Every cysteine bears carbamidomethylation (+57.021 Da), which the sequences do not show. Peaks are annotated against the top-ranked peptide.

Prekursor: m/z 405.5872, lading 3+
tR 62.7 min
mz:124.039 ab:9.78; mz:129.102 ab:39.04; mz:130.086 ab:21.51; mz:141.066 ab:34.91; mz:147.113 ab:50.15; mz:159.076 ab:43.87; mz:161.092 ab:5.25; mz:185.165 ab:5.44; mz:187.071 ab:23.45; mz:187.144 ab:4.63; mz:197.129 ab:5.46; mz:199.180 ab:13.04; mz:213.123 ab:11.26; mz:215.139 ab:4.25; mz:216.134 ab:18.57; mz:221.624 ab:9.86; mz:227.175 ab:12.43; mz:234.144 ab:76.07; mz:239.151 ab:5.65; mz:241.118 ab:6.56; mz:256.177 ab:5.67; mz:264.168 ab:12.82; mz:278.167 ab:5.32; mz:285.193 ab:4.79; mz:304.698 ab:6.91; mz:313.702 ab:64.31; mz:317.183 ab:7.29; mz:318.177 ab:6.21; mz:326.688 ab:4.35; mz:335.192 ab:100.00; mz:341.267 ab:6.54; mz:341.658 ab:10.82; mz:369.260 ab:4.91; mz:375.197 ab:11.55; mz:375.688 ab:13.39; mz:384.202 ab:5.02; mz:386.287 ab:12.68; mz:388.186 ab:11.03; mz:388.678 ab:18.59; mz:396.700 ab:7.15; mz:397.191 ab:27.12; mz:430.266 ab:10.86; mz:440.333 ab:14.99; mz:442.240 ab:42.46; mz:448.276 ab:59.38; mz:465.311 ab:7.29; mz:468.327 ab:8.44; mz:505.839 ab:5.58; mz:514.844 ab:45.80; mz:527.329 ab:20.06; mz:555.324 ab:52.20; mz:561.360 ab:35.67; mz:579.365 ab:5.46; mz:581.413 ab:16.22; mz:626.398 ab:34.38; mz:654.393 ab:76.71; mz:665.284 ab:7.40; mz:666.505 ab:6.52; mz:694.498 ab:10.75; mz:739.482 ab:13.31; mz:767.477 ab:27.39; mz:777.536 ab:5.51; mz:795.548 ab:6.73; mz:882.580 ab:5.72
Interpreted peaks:
- y1-H2O, 129.10
- y1-NH3, 130.09
- y1, 147.11
- a2, 159.08
- b2, 187.07
- int(IT-CO), 187.14
- int(IT-H2O), 197.13
- int(II-CO), 199.18
- int(IT), 215.14
- y2-H2O, 216.13
- b4²⁺, 221.62
- int(II), 227.18
- y2, 234.14
- int(VR), 256.18
- b5²⁺, 278.17
- y3-H2O, 317.18
- y3, 335.19
- int(VRL), 369.26
- y4-H2O, 430.27
- b4, 442.24
- y4, 448.28
- y8²⁺, 465.31
- int(VRLV), 468.33
- y9-H2O²⁺, 505.84
- y9²⁺, 514.84
- a5, 527.33
- b5, 555.32
- y5, 561.36
- y10²⁺, 579.37
- a6, 626.40
- b6, 654.39
- a7, 739.48
- b7, 767.48
Rank 1: GEVRLVIITSK (confident, 99%)
Mods: none | Molecular formula: C54H99N15O16 | Error: +0.3 ppm | Source protein: Protein 4.1 homolog isoform X1 (LOC113494423, A0A7E5VJS5) | Protein's organism: Trichoplusia ni | Stretches of unproven order: none

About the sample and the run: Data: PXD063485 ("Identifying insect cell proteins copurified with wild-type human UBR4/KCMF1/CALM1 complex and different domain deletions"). Taxon: Trichoplusia ni. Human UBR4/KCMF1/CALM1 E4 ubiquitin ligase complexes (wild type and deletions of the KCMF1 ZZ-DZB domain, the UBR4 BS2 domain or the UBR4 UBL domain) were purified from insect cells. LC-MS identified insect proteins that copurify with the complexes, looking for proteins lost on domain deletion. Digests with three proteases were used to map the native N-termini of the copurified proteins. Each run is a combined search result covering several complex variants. Experimental condition: strain: High Five cells; material: purified recombinant human UBR4/KCMF1/CALM1 complex with copurified insect proteins; extract: HisTrap affinity and size-exclusion purification. The peptides result from digestion with trypsin. Which instrument and fragmentation? Orbitrap Exploris 480 and HCD.